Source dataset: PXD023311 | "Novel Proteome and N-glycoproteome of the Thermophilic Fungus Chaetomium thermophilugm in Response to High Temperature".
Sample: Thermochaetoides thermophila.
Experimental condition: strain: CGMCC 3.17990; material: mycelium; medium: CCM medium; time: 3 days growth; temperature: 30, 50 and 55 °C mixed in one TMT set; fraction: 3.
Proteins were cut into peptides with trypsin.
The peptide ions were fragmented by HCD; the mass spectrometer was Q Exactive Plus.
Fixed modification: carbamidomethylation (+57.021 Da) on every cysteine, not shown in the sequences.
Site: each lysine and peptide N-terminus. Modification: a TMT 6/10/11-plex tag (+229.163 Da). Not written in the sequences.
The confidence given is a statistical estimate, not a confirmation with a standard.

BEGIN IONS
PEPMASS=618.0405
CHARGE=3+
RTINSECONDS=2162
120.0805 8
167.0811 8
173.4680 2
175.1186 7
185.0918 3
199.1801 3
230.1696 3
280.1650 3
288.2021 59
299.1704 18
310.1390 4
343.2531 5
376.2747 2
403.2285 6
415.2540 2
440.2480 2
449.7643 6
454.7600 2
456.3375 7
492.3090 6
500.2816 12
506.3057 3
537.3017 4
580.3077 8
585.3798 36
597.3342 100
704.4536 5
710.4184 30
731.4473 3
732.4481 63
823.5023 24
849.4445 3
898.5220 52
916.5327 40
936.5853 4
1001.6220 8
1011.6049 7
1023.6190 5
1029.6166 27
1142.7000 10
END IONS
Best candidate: LIEFPSILLPPDIR - near certain
Chemical formula: C86[13C]4H147N18[15N]O22 | Theoretical neutral mass: 1851.1073 Da | Intensity explained: 93% | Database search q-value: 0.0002
Assigned peaks:
120.0805  imm. F
167.0811  int PS-H2O
175.1186  y1
185.0918  int PS
230.1696  whole tag
288.2021  y2
299.1704  y5²⁺
310.1390  int PPD
343.2531  b1
403.2285  y3
456.3375  b2
500.2816  y4
580.3077  y5-NH3
585.3798  b3
597.3342  y5
704.4536  a4
710.4184  y6
732.4481  b4
823.5023  y7
898.5220  b6-H2O
916.5327  b6
936.5853  y8
1001.6220  a7
1011.6049  b7-H2O
1023.6190  y9
1029.6166  b7
1142.7000  b8